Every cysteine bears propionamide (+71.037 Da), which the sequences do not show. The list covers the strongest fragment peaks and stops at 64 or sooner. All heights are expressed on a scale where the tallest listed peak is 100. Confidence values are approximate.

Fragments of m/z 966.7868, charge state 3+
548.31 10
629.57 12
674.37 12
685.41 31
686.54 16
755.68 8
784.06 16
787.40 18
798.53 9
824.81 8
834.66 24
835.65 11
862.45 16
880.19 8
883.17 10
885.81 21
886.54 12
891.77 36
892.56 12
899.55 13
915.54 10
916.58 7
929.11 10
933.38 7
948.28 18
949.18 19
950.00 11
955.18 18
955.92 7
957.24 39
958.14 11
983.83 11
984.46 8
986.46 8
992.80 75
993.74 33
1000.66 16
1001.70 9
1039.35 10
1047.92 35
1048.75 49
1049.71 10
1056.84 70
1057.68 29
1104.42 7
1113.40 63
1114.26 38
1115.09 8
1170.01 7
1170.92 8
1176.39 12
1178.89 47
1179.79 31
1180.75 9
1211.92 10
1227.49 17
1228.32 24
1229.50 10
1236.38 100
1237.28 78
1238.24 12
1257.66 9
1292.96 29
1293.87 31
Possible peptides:
* GGEALDMLQAMNTGHDGSLTTIHANSTR (prob. 0.99)
Modified residues: none | Calculated monoisotopic mass: 2897.3396 Da | Cleavages seen: 18 of 27 | Residues the ladder does not order: E3-A4, H15-D16, G17-T20, N25-R28
Annotated peaks: y5 = 548.31 | y6 = 685.41 | y7 = 798.53 | y8 = 899.55 | y12 = 1257.66 | y12^2 = 629.57 | y14^2 = 755.68 | y15^2 = 784.06 | y16^2 = 834.66 | y17^2 = 891.77 | y18^2 = 957.24 | y19^2 = 992.80 | y20^2 = 1056.84 | y22^2 = 1178.89 | y23^2 = 1236.38 | y24^2 = 1292.96 | y24^3 = 862.45 | y26^3 = 929.11 | b7 = 674.37 | b8 = 787.40 | b9 = 915.54 | b10 = 986.46 | b23^2 = 1176.39 | b24^2 = 1211.92 | y9 or b20^2 = 1000.66 | y21^2 or y10 = 1113.40 | y6 13C = 686.54 | b9 13C = 916.58

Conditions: Metaproteomics of a methanogenic limonene-degrading enrichment culture containing Methanosaeta and the Omnitrophica (OP3) epibiont Candidatus Velamenicoccus archaeovorus, to study its predatory metabolism. Two replicate cultures were split by differential centrifugation into three cell fractions (10kS cells, 100S aggregates, 100S cells), each separated by SDS-PAGE into 10 gel slices. Recorded for this sample: run type: fraction series; organism: Methanosaeta and Candidatus Velamenicoccus archaeovorus (enrichment culture); material: cells; medium: methanogenic medium with limonene as carbon source; extract: 10 000 S pellet (10kS cells); fraction: gel slice 04. Digestion: trypsin. Instrument = LTQ Orbitrap Velos; fragmentation = CID. Fragments were measured at unit resolution, so match them within 0.5 m/z.